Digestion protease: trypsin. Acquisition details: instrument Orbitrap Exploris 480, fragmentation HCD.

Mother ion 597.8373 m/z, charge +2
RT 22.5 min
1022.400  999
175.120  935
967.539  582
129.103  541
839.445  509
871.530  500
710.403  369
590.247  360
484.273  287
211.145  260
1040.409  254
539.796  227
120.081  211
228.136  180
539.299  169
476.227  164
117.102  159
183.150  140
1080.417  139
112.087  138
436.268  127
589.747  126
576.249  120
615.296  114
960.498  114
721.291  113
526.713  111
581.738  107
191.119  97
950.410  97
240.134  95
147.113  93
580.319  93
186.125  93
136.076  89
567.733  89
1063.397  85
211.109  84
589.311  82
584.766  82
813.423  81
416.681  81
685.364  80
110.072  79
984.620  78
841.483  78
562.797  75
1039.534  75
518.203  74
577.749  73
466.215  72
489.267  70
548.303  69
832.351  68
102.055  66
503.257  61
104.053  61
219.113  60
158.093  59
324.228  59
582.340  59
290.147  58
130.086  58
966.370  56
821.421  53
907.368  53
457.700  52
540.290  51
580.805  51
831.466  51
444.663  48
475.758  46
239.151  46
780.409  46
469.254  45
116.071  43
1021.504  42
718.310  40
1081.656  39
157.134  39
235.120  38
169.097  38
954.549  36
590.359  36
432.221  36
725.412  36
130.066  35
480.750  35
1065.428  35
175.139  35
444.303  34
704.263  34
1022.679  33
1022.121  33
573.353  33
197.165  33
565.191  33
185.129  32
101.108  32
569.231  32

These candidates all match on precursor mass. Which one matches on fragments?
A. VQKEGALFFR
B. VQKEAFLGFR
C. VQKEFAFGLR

Selected: A, VQKEGALFFR. b and y ions matched: 9 for A, 7 for B and 7 for C.

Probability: 0.99
Matched peaks: y1+ 175.12; y8+ 967.54; y7+ 839.45; y6+ 710.40; y8++ 484.27; y9-NH3++ 539.80; F immonium 120.08; b2+ 228.14; y9-H2O++ 539.30; R-NH3 immonium 112.09; b2-NH3+ 211.11; y9++ 548.30; E immonium 102.06; y1-NH3+ 158.09; y4+ 582.34; y8-NH3++ 475.76; y3+ 469.25; K immonium 101.11